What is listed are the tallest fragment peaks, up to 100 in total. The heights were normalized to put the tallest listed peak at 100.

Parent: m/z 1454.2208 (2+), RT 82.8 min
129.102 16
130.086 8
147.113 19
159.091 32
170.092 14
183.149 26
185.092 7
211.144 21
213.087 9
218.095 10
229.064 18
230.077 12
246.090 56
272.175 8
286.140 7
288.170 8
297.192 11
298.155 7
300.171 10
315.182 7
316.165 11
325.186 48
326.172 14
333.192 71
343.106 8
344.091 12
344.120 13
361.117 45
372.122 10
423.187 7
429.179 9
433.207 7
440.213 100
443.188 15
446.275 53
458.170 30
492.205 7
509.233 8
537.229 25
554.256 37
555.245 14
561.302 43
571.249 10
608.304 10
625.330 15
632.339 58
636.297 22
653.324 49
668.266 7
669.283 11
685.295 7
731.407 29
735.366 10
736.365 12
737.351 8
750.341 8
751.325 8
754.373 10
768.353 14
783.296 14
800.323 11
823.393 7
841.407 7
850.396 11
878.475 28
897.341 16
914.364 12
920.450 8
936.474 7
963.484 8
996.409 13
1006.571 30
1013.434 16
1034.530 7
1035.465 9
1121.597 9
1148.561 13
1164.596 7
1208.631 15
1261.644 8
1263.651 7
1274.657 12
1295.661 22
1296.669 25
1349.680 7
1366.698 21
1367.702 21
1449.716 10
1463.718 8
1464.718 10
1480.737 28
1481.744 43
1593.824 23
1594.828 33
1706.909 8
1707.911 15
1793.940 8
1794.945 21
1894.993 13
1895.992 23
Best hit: NMDPLNDNVTSLLNASSDKFVADLWK
Certainty: confident
Formula: C127H199N33O43S
Theoretical neutral mass: 2906.4120 Da
Intensity explained: 78%
Bond coverage: 24 of 25
Protein's organism: Homo sapiens
Residues whose order the peaks leave open: N1-M2
Peak identities: {"DPLN internal": 440.213, "y2": 333.192, "y5": 632.339, "b2": 246.090, "y3": 446.275, "PLNDNV internal": 653.324, "PLN internal": 325.186, "b3": 361.117, "y13 isotope": 1481.744, "y4": 561.302, "PLNDN internal": 554.256, "y14 isotope": 1594.828, "immonium W": 159.091, "y8": 1006.571, "b4": 458.170, "y6": 731.407, "y7": 878.475, "y13": 1480.737, "PL-CO internal": 183.149, "y11 isotope": 1296.669, "y17 isotope": 1895.992, "y14": 1593.824, "y11": 1295.661, "PL internal": 211.144, "y12 isotope": 1367.702, "y12": 1366.698, "y1": 147.113, "b2-NH3": 229.064, "b9": 1013.434, "b8-NH3": 897.341, "y1-H2O": 129.102, "y15 isotope": 1707.911, "NDNV internal": 443.188, "y10": 1208.631, "b7-NH3": 783.296, "DPL internal": 326.172, "b9-NH3": 996.409, "y17": 1894.993, "NDN internal": 344.120, "b8": 914.364, "ND internal": 230.077, "b3-NH3": 344.091, "y2-NH3": 316.165, "b7": 800.323, "a2": 218.095, "LW internal": 300.171, "b5": 571.249, "y13-NH3 isotope": 1464.718, "y9": 1121.597, "DP internal": 213.087, "y1-NH3": 130.086, "b3-H2O": 343.106, "y13-NH3": 1463.718, "y16": 1793.940, "y15": 1706.909, "LW-CO internal": 272.175, "DP-CO internal": 185.092, "b6": 685.295, "b6-NH3": 668.266, "y12-NH3": 1349.680, "VAD internal": 286.140, "y2-H2O": 315.182, "FVAD internal": 433.207}

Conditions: Taxon: Homo sapiens. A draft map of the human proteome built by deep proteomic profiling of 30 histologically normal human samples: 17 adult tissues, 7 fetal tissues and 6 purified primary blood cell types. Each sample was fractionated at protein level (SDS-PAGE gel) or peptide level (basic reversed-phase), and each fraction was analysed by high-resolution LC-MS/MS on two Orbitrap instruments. Recorded for this sample: clinical group: histologically normal; time: adult; material: rectum; extract: basic reversed-phase peptide fractionation; method: basic reversed-phase fractionation, LTQ Orbitrap Elite; fraction: 04. Proteins were cut into peptides with trypsin. Which fragmentation method? HCD.